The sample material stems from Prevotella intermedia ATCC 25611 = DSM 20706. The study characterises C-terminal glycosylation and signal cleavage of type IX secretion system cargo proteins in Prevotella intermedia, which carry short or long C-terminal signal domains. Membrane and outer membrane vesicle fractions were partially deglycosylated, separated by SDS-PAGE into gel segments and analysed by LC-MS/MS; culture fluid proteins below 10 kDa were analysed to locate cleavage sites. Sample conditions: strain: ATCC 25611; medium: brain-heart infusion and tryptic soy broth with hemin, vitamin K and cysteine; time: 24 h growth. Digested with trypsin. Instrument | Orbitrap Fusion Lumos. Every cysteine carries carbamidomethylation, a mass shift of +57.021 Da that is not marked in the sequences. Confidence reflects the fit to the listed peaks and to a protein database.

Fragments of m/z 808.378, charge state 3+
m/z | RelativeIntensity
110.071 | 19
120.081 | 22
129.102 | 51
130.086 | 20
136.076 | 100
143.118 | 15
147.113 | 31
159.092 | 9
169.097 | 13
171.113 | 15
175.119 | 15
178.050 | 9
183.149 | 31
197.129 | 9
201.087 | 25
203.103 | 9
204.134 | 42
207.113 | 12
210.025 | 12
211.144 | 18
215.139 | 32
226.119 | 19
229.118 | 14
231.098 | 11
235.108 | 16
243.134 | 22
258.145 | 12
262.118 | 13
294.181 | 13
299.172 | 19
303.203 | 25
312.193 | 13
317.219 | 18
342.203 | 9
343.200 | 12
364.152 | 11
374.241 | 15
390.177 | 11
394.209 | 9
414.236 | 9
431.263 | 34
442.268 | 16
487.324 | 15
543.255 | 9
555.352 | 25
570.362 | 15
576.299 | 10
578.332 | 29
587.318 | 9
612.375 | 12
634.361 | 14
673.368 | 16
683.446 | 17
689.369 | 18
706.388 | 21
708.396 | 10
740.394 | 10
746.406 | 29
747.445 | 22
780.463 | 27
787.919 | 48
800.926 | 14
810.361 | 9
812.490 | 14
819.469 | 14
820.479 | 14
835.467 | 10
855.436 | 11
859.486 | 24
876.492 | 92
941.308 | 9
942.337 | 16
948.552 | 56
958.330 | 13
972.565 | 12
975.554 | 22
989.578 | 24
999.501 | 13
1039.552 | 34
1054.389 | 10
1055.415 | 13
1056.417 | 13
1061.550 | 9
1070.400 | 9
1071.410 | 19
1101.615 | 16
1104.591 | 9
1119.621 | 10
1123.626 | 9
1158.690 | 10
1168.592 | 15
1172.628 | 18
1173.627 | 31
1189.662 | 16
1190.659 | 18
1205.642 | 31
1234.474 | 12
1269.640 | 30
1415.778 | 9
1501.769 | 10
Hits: {"GW[Dioxidation]DSHDNNLYAELGLQFNLGK": "80%"}
Fragment matches: 136.076 immonium Y, 876.492 y8, 129.102 y1-H2O, 204.134 y2, 431.263 y4, 147.113 y1, 578.332 y5, 989.578 y9, 120.081 immonium F, 706.388 y6, 130.086 y1-NH3, 299.172 int GLQ, 1071.410 b9, 110.071 immonium H, 1190.659 y11 M+1, 317.219 y3, 1172.628 y11-NH3, 689.369 y6-NH3, 1189.662 y11, 820.479 y7 M+1, 819.469 y7, 958.330 b8, 1234.474 b10, 390.177 int QFN, 364.152 int YAE, 1054.389 b9-NH3, 941.308 b8-NH3, 159.092 immonium W, 414.236 y4-NH3